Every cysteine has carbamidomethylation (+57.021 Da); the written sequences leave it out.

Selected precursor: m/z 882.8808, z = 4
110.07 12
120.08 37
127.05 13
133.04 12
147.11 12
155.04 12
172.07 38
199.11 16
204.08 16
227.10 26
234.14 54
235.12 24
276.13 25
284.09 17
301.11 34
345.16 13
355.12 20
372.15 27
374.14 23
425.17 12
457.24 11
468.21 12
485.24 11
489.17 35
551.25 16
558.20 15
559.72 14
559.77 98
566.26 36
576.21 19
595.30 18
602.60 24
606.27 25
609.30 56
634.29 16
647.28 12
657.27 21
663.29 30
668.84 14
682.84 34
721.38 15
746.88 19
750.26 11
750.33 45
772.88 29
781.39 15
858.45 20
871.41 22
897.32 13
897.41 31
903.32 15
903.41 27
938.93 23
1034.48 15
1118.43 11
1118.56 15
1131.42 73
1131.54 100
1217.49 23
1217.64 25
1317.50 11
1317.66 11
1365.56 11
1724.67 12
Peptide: GNEALVHHMEVFQCAPEM[+15.9949]DSVPHFSGPCDSK
Assignment confidence: 90%
Also possible: none in contention
Mods: oxidation on M18 | Elemental formula: C149H222N42O50S4 | Error: -1.8 ppm | Taxon: Homo sapiens
Assigned peaks:
110.07,immonium H
120.08,immonium F
133.04,immonium C(cam)
147.11,y(1)
155.04,b(2)-NH3
172.07,b(2)
234.14,y(2)
284.09,b(3)-NH3
301.11,b(3)
355.12,b(4)-NH3
372.15,b(4)
457.24,a(5)
468.21,b(5)-NH3
485.24,b(5)
489.17,int(PEM[+15.9949]D)
551.25,b(10)-NH3²⁺
559.77,b(10)²⁺
566.26,y(10)²⁺
576.21,int(PEM[+15.9949]DS)
602.60,y(16)³⁺
606.27,y(5)
609.30,b(11)²⁺
663.29,y(6)
682.84,b(12)²⁺
721.38,b(7)
746.88,b(13)²⁺
750.33,y(7)

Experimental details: Material from Homo sapiens was analysed. Sample details: clinical group: histologically normal; time: adult; material: adrenal gland; extract: SDS-PAGE gel protein fractionation; method: gel fractionation, LTQ Orbitrap Elite; fraction: 10. Digested with trypsin. MS2 fragmentation method: HCD.